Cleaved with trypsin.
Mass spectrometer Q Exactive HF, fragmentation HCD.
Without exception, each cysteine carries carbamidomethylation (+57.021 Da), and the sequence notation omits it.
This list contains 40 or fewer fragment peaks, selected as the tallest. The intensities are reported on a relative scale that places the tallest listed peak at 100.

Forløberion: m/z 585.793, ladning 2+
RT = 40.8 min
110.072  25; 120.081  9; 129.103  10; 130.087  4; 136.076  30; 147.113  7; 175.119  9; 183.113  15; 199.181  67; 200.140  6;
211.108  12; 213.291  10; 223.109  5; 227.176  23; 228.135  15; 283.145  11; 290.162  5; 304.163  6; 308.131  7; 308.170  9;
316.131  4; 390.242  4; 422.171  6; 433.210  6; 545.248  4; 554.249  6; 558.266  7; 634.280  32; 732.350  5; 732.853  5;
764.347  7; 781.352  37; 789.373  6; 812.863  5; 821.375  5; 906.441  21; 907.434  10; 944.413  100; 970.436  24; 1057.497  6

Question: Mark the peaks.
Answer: {"944.413": "y7", "199.181": "a2", "781.352": "y6", "634.280": "y5", "136.076": "imm. Y", "227.176": "b2", "120.081": "imm. F", "175.119": "y1", "304.163": "y2", "433.210": "y3", "1057.497": "y8", "390.242": "b3"}

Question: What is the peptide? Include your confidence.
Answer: LIYFSNEER
Probability correct: 99%

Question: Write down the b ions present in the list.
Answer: b2 and b3.

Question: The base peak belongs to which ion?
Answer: Peak at m/z 944.413, assigned y7: the last 7 residues (YFSNEER), charge 1+.

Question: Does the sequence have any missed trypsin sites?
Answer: Zero missed sites.